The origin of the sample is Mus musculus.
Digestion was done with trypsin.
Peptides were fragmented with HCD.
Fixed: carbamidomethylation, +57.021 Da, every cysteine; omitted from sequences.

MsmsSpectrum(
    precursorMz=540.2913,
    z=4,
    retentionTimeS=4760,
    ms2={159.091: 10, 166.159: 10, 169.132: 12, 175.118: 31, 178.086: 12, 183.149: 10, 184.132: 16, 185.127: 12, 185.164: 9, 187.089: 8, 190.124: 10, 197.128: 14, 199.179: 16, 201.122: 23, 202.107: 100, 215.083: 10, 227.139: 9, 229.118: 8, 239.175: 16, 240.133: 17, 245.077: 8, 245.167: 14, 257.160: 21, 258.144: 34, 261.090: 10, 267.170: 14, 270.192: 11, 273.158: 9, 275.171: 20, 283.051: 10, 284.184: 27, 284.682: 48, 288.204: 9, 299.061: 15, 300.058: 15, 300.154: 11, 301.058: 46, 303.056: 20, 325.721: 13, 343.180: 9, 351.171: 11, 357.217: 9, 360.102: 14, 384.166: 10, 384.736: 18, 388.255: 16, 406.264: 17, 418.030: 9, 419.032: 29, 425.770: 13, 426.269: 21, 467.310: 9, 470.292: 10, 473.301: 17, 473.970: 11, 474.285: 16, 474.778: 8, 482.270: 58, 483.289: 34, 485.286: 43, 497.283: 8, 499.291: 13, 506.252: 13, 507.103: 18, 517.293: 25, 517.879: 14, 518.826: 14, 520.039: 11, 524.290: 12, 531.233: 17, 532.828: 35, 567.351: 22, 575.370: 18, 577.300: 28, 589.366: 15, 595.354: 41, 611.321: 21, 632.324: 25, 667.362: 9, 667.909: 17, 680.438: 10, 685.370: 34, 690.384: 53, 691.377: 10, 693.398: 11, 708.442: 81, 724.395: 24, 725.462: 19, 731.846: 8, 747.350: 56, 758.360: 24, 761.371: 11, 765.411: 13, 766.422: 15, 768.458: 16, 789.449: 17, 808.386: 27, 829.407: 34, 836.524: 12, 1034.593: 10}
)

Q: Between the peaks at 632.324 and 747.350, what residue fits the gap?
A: The two peaks differ by 115.026; this matches aspartate (D), residue mass 115.027.

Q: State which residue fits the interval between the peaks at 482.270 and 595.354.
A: It works out to 113.084, which fits leucine or isoleucine (L/I) (residue mass 113.084).

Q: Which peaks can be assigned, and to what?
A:
m/z 275.171: y2 +QK
m/z 388.255: y3 +I
m/z 517.293: y4 +E
m/z 632.324: y5 +D
m/z 747.350: y6 +D
m/z 270.192: b2 +RL
m/z 482.270: b4 +PD
m/z 595.354: b5 +L
m/z 708.442: b6 +I
m/z 836.524: b7 +K
m/z 483.289: b8²⁺ +E
m/z 532.828: b9²⁺ +V
m/z 589.366: b10²⁺ +L
m/z 257.160: y2-H2O
m/z 258.144: y2-NH3
m/z 499.291: y4-H2O
m/z 175.118: b3-H2O²⁺
m/z 474.285: b8-H2O²⁺
m/z 474.778: b8-NH3²⁺
m/z 524.290: precursor-CH4SO⁴⁺
m/z 360.102: int. DDE
m/z 567.351: int. PDLIK

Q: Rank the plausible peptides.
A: RLPDLIKEVLSM[Oxidation]DDEIQK
Probability: 0.99
Runners-up: none in contention

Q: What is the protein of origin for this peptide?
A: Glutamine--fructose-6-phosphate aminotransferase [isomerizing] 1 (Gfpt1, P47856), residues 528 to 545.

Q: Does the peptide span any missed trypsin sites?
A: 2; cleavage was missed after R1 and K7.

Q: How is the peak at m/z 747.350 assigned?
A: The ion at m/z 747.350 is y6, corresponding to the last 6 residues (DDEIQK), charge 1+.

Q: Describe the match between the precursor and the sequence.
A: The m/z calculates to 540.2911, so the error is +0.5 ppm.